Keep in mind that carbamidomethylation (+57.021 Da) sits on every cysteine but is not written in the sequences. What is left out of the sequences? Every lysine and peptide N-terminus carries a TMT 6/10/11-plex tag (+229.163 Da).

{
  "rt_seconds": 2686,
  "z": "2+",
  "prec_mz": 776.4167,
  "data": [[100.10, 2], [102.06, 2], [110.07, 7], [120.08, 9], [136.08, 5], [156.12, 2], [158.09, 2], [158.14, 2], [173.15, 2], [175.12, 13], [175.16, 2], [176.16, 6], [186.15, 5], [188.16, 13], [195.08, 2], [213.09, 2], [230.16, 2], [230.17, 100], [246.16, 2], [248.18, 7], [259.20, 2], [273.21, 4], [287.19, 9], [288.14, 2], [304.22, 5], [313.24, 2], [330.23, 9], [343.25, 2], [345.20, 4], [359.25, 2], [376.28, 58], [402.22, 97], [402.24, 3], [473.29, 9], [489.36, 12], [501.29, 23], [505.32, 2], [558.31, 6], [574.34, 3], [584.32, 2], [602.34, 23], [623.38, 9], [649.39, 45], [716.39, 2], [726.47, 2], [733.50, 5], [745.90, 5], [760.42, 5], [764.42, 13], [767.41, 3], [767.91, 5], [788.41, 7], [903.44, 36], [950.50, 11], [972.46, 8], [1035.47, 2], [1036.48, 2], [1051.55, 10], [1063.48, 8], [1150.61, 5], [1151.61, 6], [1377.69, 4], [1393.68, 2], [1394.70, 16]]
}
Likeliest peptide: GDVTWDCIK
Certainty: confident
Next best: none found
Molecular formula: C63[13C]8H112N14[15N]2O20S
Error: +1.3 ppm
Matched intensity: 74%
Cleavages seen: 8 of 8
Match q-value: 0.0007
Source protein: Transmembrane protein 214 (Tmem214, Q8BM55)
Residues whose order the peaks leave open: none
Annotation: 230.17 (tag ion), 259.20 (a_1), 287.19 (b_1), 288.14 (TW internal), 359.25 (y_1-NH3), 376.28 (y_1), 402.22 (b_2), 473.29 (a_3), 489.36 (y_2), 501.29 (b_3), 574.34 (a_4), 584.32 (b_4-H2O), 602.34 (b_4), 649.39 (y_3), 760.42 (a_5), 764.42 (y_4), 767.41 (parent-H2O²⁺), 767.91 (parent-NH3²⁺), 788.41 (b_5), 903.44 (b_6), 950.50 (y_5), 1035.47 (a_7), 1036.48 (a_7+i), 1051.55 (y_6), 1063.48 (b_7), 1150.61 (y_7), 1151.61 (y_7+i)

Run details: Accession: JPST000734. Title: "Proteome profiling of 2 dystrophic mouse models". The material is from Mus musculus. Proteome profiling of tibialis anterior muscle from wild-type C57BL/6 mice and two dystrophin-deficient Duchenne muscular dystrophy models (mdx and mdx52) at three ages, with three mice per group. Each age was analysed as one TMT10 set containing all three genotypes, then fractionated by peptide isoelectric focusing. Experimental condition: strain: C57BL/6 background; material: tibialis anterior muscle; health: mixed: healthy and Duchenne muscular dystrophy models; multiplexed genotypes: wild type, mdx, mdx52 (3 mice each); fraction: IEF fraction 25. Proteins were proteolysed with trypsin. The fragmentation method was HCD, and the measurements were made on Q Exactive.